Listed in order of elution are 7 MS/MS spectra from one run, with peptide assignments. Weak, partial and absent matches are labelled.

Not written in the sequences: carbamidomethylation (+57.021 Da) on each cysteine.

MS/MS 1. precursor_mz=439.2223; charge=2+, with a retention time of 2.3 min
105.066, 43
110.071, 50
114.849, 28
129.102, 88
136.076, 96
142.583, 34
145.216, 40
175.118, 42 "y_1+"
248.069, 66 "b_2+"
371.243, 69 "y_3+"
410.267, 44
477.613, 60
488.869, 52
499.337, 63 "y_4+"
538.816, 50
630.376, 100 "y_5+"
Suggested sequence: SCMKPVR - 85% / something else - 15%
Explained intensity: 37%
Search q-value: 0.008

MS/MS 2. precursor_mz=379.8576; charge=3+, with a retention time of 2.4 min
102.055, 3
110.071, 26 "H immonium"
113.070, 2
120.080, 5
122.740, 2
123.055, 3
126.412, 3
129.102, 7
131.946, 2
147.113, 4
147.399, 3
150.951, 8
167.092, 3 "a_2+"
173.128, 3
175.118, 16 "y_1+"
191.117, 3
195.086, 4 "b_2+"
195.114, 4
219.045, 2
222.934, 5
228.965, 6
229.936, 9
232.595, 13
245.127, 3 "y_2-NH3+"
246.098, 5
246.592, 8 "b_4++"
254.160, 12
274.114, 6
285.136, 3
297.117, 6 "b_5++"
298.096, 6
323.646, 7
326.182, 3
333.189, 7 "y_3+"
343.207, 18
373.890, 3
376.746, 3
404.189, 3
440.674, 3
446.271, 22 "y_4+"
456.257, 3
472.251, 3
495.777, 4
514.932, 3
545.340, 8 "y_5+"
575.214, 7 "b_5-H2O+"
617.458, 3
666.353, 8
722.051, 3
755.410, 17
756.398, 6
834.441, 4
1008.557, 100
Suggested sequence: HGCHTVIASR - 99%
Explained intensity: 26%
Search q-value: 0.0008

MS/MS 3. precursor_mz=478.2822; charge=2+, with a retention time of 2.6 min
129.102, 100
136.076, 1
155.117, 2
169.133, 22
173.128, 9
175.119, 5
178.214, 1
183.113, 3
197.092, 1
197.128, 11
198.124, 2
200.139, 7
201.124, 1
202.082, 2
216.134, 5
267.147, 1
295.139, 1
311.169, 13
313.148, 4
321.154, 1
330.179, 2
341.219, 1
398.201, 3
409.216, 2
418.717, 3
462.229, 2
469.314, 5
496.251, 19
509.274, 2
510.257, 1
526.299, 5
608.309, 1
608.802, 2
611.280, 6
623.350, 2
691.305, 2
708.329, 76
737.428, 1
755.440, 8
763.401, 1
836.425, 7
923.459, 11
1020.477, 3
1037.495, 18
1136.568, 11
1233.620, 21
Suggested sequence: unknown

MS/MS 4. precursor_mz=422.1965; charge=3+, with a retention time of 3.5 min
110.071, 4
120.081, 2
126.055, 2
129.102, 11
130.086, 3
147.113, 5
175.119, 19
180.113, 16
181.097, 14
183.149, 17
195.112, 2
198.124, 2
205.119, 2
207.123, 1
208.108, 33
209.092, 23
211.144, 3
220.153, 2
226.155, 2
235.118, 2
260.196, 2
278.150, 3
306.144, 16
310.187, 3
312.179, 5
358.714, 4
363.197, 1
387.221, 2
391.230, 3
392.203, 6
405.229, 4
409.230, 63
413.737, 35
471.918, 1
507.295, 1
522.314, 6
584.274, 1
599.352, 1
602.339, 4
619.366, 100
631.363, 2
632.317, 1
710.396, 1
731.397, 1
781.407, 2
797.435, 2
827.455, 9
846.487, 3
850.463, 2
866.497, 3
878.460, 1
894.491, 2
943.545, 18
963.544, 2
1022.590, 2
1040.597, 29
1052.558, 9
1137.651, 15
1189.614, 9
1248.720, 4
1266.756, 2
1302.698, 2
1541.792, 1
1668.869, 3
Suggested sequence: not identified
A peptide near this m/z would explain some peaks: QQQLHGERPHLTSR, charge 4, m/z 422.47; its peaks: y_1+ = 175.119, y_3+ = 363.197, y_6+ = 710.396, y_7+ = 866.497, y_9+ = 1052.558, y_10+ = 1189.614, y_11+ = 1302.698

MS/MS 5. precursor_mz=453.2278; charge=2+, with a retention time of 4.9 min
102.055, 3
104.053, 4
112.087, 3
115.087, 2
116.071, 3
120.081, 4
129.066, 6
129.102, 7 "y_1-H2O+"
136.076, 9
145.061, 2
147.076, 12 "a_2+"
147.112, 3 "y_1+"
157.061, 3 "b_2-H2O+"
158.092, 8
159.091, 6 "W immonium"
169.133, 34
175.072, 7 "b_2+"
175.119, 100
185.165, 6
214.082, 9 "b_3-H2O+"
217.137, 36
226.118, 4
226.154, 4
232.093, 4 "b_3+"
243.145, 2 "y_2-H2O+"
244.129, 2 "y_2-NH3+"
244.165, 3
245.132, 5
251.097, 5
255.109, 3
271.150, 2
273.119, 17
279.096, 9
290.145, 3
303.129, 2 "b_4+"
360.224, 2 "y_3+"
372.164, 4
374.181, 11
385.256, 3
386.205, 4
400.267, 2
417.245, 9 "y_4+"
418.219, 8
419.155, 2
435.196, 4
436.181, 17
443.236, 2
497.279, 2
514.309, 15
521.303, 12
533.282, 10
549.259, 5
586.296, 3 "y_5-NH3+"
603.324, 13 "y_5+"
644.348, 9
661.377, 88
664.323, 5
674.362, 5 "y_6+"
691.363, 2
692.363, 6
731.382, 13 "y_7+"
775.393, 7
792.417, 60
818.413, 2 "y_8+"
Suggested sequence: SSGAWGVNK - 90%
Explained intensity: 16%
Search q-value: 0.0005

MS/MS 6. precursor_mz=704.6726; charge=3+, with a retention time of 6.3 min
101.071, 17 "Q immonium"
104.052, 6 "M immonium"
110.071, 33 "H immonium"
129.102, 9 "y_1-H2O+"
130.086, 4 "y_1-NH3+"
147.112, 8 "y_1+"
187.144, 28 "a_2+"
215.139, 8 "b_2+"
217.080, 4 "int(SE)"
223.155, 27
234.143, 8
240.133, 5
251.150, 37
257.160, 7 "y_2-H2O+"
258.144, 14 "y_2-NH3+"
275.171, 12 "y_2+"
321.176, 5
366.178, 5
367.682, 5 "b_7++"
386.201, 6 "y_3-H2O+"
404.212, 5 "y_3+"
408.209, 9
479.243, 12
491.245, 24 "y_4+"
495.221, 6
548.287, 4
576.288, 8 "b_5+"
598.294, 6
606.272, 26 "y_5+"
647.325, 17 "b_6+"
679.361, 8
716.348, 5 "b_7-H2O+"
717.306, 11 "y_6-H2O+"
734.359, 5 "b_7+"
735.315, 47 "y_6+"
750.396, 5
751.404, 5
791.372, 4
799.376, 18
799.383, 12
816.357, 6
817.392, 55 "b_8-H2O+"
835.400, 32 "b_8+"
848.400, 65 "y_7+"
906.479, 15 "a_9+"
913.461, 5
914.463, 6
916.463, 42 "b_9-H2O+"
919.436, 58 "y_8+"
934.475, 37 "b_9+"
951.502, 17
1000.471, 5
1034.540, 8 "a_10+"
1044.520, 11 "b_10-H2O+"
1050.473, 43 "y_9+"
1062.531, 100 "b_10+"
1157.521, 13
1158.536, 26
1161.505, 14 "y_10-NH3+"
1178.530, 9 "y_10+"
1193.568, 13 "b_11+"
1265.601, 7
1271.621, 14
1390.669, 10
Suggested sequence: TLSHHASTVQMALEDSEQK - 99%
Explained intensity: 74%
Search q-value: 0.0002

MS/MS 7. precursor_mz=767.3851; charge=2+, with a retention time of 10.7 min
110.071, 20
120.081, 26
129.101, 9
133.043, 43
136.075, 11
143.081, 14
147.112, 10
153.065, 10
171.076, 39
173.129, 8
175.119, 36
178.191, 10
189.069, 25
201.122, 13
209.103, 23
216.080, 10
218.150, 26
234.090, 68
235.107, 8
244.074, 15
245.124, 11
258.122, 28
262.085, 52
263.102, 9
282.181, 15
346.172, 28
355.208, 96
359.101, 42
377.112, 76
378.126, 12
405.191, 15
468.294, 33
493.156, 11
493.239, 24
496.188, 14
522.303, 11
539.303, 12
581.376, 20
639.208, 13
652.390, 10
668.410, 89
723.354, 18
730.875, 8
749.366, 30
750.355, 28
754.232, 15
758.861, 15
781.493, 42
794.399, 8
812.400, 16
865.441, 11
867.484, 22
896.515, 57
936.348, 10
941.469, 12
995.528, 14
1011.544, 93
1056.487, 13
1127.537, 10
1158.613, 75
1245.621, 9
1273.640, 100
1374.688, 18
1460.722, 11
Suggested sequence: unidentified
A peptide near this m/z would explain some peaks: CTDFDDISLLHAK, charge 2, m/z 767.86; its peaks: y_1+ = 147.112, y_2+ = 218.150, b_2+ = 262.085, y_3+ = 355.208, b_3+ = 377.112, y_4+ = 468.294, y_5+ = 581.376, b_5+ = 639.208, y_6+ = 668.410, b_6+ = 754.232, y_7+ = 781.493, y_8+ = 896.515, y_9+ = 1011.544, y_10+ = 1158.613, y_11+ = 1273.640, y_12+ = 1374.688

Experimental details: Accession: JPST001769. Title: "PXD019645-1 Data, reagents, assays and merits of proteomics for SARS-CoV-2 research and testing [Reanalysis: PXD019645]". The digestion used trypsin. Instrument of acquisition: Orbitrap Fusion Lumos.